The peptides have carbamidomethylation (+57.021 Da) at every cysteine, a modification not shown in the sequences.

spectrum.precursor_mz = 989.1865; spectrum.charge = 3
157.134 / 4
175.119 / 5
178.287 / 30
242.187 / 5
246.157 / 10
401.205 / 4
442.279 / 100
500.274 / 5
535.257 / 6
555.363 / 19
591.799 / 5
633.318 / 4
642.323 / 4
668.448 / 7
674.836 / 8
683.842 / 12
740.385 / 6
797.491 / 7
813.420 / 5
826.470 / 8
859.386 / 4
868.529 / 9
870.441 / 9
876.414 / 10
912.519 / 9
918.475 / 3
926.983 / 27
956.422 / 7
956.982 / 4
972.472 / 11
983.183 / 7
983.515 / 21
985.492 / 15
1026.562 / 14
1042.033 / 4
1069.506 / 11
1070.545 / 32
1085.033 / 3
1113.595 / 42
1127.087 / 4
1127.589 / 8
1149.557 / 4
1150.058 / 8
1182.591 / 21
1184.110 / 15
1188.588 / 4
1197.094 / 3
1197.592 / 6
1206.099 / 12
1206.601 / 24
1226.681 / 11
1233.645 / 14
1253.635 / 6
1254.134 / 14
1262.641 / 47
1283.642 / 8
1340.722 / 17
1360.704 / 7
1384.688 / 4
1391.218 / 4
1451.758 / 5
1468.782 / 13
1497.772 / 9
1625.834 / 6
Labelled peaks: 175.119 -> y1 +R, 246.157 -> y2 +A, 442.279 -> y4 +PV, 555.363 -> y5 +L, 668.448 -> y6 +L, 797.491 -> y7 +E, 912.519 -> y8 +D, 1026.562 -> y9 +N, 1113.595 -> y10 +S, 1226.681 -> y11 +L, 1340.722 -> y12 +N, 1468.782 -> y13 +Q, 956.422 -> b9, 1069.506 -> b10 +L, 535.257 -> b10^2, 1182.591 -> b11 +L, 591.799 -> b11^2, 1283.642 -> b12 +T, 642.323 -> b12^2, 1384.688 -> b13 +T, 1497.772 -> b14 +L, 1625.834 -> b15 +Q, 813.420 -> b15^2, 870.441 -> b16^2 +N, 926.983 -> b17^2 +L, 1085.033 -> b20^2 +SND, 1149.557 -> b21^2 +E, 1206.099 -> b22^2 +L, 1262.641 -> b23^2 +L, 1360.704 -> b25^2 +PV, 1451.758 -> y13-17, 633.318 -> b12-18^2, 683.842 -> b13-18^2, 740.385 -> b14-18^2, 918.475 -> b17-17^2, 1197.094 -> b22-18^2, 1197.592 -> b22-17^2, 1253.635 -> b23-18^2, 1254.134 -> b23-17^2, 983.183 -> prec-18^3, 983.515 -> prec-17^3, 1150.058 -> b21^2 M+1, 1206.601 -> b22^2 M+1
Peptide candidates:
1) AGNDANRQELLTTLQNLSNDELLPVAR: 99%
Modified residues: none; Chemical formula: C124H209N39O45; Mass error: +3.8 ppm; Intensity explained: 74%; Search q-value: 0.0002; Taxon: Escherichia coli

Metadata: Sample origin: Escherichia coli. Sample conditions: fraction: peptide SEC fraction 6. Proteins were digested with trypsin. Acquisition details: instrument Orbitrap Fusion Lumos, fragmentation HCD.